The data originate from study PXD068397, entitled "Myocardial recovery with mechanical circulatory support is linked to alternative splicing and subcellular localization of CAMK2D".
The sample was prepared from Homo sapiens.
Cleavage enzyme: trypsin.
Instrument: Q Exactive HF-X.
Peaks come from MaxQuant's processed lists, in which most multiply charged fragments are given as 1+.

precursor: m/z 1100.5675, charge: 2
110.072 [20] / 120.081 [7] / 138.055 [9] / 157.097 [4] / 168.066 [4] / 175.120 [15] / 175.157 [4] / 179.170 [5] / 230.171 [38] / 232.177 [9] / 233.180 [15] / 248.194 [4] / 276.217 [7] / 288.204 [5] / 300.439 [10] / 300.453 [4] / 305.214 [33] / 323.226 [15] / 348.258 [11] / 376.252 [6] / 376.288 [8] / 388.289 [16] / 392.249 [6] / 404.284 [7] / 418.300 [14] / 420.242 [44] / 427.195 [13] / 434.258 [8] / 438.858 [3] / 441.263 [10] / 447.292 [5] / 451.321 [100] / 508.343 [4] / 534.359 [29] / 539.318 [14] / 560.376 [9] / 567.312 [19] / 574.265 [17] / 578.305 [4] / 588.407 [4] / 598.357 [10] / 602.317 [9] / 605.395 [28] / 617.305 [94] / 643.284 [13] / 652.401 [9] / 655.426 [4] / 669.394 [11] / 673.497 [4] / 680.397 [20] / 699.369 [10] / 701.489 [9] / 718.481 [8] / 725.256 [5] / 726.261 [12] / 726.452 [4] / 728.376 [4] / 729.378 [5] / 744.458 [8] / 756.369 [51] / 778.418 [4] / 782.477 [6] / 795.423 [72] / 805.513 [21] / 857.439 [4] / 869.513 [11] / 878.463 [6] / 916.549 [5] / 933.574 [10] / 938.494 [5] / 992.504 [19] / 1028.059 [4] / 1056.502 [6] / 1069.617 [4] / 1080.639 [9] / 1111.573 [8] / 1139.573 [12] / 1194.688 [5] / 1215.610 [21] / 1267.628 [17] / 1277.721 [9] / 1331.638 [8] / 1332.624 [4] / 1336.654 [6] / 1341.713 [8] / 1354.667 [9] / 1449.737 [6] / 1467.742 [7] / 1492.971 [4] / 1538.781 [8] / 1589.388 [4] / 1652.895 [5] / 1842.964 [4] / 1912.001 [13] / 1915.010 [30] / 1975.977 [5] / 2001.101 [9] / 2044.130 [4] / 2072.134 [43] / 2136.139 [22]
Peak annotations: 120.081 [Imm-F] | 305.214 [intact tag] | 392.249 [a(1)] | 420.242 [b(1)] | 451.321 [y(1)] | 534.359 [y(2)-64] | 539.318 [a(2)] | 567.312 [b(2)] | 598.357 [y(2)] | 605.395 [y(3)-64] | 652.401 [a(3)] | 669.394 [y(3)] | 680.397 [b(3)] | 718.481 [y(4)-64] | 782.477 [y(4)] | 795.423 [b(4)] | 805.513 [y(5)-64] | 869.513 [y(5)] | 878.463 [b(5)-64] | 933.574 [y(6)-64] | 992.504 [b(6)-64] | 1056.502 [b(6)] | 1080.639 [y(7)-64] | 1139.573 [b(7)-64] | 1194.688 [y(8)-64] | 1267.628 [b(8)-64] | 1331.638 [b(8)] | 1341.713 [y(9)-64] | 1354.667 [b(9)-64] | 1467.742 [b(10)-64] | 1538.781 [b(11)-64]
ID: (tmtpro)-DFLDM(ox)NFQSLAM(ox)K(tmtpro)
P(correct): 99%
Molecular formula: C85[13C]14H156N18[15N]4O29S2; Calculated monoisotopic mass: 2199.1201 Da; Precursor mass error: +0.2 ppm; Explained intensity: 43%; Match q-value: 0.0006; Species: Homo sapiens; Residues the ladder does not order: M5-N6, F7-Q8